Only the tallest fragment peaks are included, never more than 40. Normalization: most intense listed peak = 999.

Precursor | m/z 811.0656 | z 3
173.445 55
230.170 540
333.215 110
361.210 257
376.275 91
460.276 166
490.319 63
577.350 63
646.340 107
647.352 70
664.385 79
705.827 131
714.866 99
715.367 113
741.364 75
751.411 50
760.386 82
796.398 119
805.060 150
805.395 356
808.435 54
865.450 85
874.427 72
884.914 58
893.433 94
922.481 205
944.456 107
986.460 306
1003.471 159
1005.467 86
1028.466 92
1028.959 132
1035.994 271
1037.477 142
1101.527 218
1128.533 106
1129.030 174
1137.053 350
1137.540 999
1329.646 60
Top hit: not identified

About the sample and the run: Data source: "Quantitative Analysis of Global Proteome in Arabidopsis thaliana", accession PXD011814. Origin (species): Arabidopsis thaliana. Sample details: material: seedling. Proteolytic enzyme: trypsin. MS/MS on Q Exactive, fragmentation by HCD.